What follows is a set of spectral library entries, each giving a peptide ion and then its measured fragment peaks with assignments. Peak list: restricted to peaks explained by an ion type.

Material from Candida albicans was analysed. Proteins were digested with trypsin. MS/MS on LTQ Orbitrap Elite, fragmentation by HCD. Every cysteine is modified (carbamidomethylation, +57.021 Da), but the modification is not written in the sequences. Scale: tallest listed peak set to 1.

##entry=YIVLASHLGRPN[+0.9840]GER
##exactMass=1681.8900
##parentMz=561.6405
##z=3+
mass,Intensity,Annotation
102.056,0.095,imm E
110.072,0.143,imm H
136.076,1.000,imm Y
175.120,0.297,y1
249.161,0.569,a2
277.156,0.256,b2
304.167,0.121,y2
361.185,0.278,y3
376.226,0.062,b3
573.268,0.054,y5
597.806,0.271,y11^2
654.349,0.276,y12^2
694.879,0.048,y13-H2O^2
703.883,0.517,y13^2
Match confidence: 95%

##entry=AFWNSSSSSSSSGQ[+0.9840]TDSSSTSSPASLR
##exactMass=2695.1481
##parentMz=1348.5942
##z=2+
mass,Intensity,Annotation
120.082,0.260,imm F
159.093,1.000,imm W
175.120,0.394,y1
191.119,0.192,a2
301.130,0.252,internal WN
446.273,0.187,y4
543.326,0.889,y5
630.362,0.358,y6
717.390,0.260,y7
818.442,0.180,y8
905.474,0.252,y9
992.497,0.264,y10
1079.546,0.438,y11
1295.604,0.654,y13
1481.665,0.360,y15
1655.737,0.402,y17
1742.769,0.331,y18
Match confidence: 95%

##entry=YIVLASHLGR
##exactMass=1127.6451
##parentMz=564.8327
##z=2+
mass,Intensity,Annotation
110.072,0.189,imm H
112.088,0.033,imm R-NH3
136.077,1.000,imm Y
158.093,0.046,y1-NH3
175.120,0.295,y1
232.142,0.066,y2
249.161,0.812,a2
277.156,0.431,b2
320.681,0.041,y6^2
376.226,0.076,b3
426.758,0.057,y8^2
482.287,0.041,y4
569.319,0.148,y5
640.356,0.288,y6
753.444,0.293,y7
852.514,0.375,y8
965.591,0.032,y9
Match confidence: 99%

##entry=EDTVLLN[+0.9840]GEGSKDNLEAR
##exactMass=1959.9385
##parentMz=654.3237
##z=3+
mass,Intensity,Annotation
102.056,0.136,a1
173.057,0.041,internal N[+0.9840]G
173.129,0.176,internal TV-CO
175.120,0.253,y1
183.114,0.053,internal TV-H2O
185.166,0.077,internal VL-CO
199.181,0.224,internal LL-CO
201.125,0.133,internal TV
213.161,0.096,internal VL
217.083,0.128,a2
227.067,0.178,b2-H2O
227.176,0.060,internal LL
228.135,0.049,internal NL
245.078,0.210,b2
246.158,0.312,y2
286.141,0.043,internal LN[+0.9840]G
302.100,0.086,internal N[+0.9840]GE
314.209,0.048,internal TVL
328.115,0.312,b3-H2O
343.165,0.041,internal DNL
346.126,0.183,b3
375.202,0.057,y3
427.185,0.273,b4-H2O
495.256,0.126,y9^2
540.265,0.049,b5-H2O
550.774,0.048,y10-H2O^2
551.266,0.048,y10-NH3^2
588.290,0.380,y11^2
602.330,0.156,y5
636.797,0.104,y12-H2O^2
637.294,0.174,y12-NH3^2
645.804,1.000,y12^2
693.342,0.060,y13-H2O^2
693.837,0.083,y13-NH3^2
702.346,0.526,y13^2
717.357,0.223,y6
749.887,0.048,y14-H2O^2
758.888,0.250,y14^2
808.422,0.051,y15^2
845.452,0.103,y7
932.481,0.077,y8
989.508,0.188,y9
1118.548,0.062,y10
1175.571,0.081,y11
1290.599,0.217,y12
Match confidence: 99%